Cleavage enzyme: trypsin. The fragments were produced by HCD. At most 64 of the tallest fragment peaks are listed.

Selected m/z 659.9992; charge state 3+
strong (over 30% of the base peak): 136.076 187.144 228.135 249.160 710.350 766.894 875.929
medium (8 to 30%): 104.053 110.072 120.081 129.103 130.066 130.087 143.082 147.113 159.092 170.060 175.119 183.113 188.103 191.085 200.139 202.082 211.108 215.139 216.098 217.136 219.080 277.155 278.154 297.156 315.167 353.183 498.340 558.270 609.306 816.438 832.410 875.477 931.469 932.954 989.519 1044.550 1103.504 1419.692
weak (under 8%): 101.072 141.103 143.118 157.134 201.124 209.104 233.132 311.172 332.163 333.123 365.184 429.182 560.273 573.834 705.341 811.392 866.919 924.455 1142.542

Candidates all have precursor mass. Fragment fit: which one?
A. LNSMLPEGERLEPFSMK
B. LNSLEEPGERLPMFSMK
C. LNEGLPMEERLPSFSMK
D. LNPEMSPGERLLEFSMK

Answer: A
In terms of matched b and y ions, the counts are 12 for A, 8 for B, 7 for C and 6 for D.

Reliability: 0.99
Peak annotations: y(1) +K = 147.113; y(2) +M = 278.154; y(3) +S = 365.184; y(5) +PF = 609.306; y(12) = 1419.692; y(12)(2+) = 710.350; y(13)(2+) +L = 766.894; y(14)(2+) +M = 832.410; y(15)(2+) +S = 875.929; y(16)(2+) +N = 932.954; b(2) +LN = 228.135; b(3) +S = 315.167; y(1)-H2O = 129.103; y(1)-NH3 = 130.087; y(8)-H2O = 989.519; y(9)-NH3(2+) = 560.273; y(15)-H2O(2+) = 866.919; b(2)-NH3 = 211.108; b(3)-H2O = 297.156; b(4)-NH3 = 429.182; a(2) = 200.139; int. SM-CO = 191.085; int. NS = 202.082; int. SM = 219.080; int. SML = 332.163; int. NSM = 333.123; M immonium = 104.053; F immonium = 120.081